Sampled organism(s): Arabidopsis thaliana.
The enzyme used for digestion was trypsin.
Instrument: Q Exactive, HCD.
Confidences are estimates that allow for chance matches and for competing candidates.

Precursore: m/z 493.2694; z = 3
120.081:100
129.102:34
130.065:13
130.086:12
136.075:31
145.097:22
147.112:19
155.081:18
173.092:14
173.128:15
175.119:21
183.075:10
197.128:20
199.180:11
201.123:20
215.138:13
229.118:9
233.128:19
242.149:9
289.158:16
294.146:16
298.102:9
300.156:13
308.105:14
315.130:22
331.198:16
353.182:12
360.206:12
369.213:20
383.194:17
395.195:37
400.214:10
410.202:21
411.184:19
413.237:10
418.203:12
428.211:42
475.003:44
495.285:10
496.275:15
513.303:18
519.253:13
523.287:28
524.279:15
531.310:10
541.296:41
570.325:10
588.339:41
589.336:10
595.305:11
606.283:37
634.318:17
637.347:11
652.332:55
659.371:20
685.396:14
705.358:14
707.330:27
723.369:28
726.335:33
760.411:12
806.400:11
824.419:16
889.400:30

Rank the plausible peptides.
QADLILTAGTVTM[+15.9949]K [0.99]

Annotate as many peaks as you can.
y1-H2O (129.102), y1-NH3 (130.086), y1 (147.112), b2-NH3 (183.075), y2 (294.146), b3-NH3 (298.102), int(ADL) (300.156), b3 (315.130), y3-CH4SO (331.198), y7-H2O^2+ (353.182), y3 (395.195), b4-H2O (410.202), b4-NH3 (411.184), int(ADLI) (413.237), b4 (428.211), a5 (513.303), b5-H2O (523.287), y5-CH4SO (531.310), b5 (541.296), y5 (595.305), y6-H2O (634.318), y6 (652.332), y7-CH4SO (659.371), y7-H2O (705.358), y7 (723.369), y8-H2O (806.400), y8 (824.419)

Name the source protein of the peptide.
NAD(P)H-quinone oxidoreductase subunit K, chloroplastic (ndhK, P56756), residues 71 to 84.

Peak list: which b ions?
b3, b4 and b5.

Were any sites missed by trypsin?
Zero missed sites.